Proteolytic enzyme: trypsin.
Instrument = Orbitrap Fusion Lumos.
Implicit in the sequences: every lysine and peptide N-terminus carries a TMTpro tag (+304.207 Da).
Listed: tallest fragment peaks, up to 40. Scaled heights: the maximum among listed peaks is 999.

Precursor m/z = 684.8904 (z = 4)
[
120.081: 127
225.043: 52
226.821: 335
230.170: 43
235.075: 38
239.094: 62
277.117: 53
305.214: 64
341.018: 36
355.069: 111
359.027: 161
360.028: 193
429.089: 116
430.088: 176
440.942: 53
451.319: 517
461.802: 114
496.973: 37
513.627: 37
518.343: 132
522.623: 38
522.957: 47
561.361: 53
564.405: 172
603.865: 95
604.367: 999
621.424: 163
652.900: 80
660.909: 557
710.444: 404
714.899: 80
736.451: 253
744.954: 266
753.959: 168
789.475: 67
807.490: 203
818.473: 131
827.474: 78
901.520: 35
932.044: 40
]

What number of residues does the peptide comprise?
It contains 17 residues.

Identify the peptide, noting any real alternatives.
KNAIGDIVSM[Oxidation]FEAN[Deamidated]GLK 99%

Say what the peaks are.
120.081  Imm-F
235.075  internal SM[Oxidation]
277.117  internal FE
305.214  whole tag
451.319  y1
461.802  b3²⁺
518.343  b4²⁺
564.405  y2
604.367  b6²⁺
621.424  y3
660.909  b7²⁺
710.444  b8²⁺
736.451  y4
744.954  b9-H2O²⁺
753.959  b9²⁺
807.490  y5
818.473  b10-H2O²⁺
827.474  b10²⁺

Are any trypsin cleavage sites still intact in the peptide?
Missed cleavage count: 1; located after K1.